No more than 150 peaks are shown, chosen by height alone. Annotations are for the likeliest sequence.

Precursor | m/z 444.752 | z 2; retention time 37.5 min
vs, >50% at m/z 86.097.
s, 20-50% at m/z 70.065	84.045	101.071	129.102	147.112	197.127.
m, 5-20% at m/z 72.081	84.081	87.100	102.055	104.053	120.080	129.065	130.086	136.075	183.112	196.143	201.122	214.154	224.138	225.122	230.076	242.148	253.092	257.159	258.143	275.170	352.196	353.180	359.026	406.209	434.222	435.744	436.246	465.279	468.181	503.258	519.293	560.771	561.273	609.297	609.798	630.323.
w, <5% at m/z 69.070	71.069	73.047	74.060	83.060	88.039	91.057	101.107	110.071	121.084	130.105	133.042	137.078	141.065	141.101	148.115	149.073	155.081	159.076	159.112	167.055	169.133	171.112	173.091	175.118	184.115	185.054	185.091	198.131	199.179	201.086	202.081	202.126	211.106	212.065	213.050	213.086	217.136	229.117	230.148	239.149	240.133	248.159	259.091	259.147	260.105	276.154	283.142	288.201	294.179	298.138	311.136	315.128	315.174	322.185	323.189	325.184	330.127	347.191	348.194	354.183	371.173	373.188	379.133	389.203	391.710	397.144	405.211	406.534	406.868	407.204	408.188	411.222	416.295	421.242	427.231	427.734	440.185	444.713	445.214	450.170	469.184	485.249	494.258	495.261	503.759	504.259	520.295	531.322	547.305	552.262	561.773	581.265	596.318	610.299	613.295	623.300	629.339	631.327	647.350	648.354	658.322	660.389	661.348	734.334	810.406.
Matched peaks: y1 (147.112); y2 (275.170); y3 (406.209); y4 (519.293); y5 (647.350); b2 (242.148); y1-H2O (129.102); y1-NH3 (130.086); y2-H2O (257.159); y2-NH3 (258.143); y5-NH3 (630.323); b2-H2O (224.138); b2-NH3 (225.122); b3-H2O (352.196); b3-NH3 (353.180); b4-H2O (465.279); b5-H2O (596.318); a1 (101.071); a2 (214.154); prec-H2O^2+ (435.744); internal-MQ (260.105); internal-QLM (373.188); Q-NH3 immonium (84.045); K-NH3 immonium (84.081); L/I immonium (86.097); K immonium (101.107); M immonium (104.053); L/I immonium isotope (87.100); y1-H2O isotope (130.105); y1 isotope (148.115); y2-NH3 isotope (259.147); b3-NH3 isotope (354.183); prec-H2O^2+ isotope (436.246); y4 isotope (520.295); y5-NH3 isotope (631.327); y5 isotope (648.354)
Sequence: QLQLMQK (0.99)
Elemental formula: C38H69N11O11S
Calculated mass: 887.4899 Da
Intensity explained: 50%
Cleavages seen: 5 of 6
Protein: Envoplakin-like (LOC115575925, A0A671TZM8)
Organism: Sparus aurata
Observed mass: 887.489 Da
Order taken from the database: Q1-L2

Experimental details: In terms of species, the sample is from Sparus aurata. The sample: material: skin mucus; treatment: hypoxia. Proteolysis: trypsin. Tandem mass spectra were obtained on Q Exactive.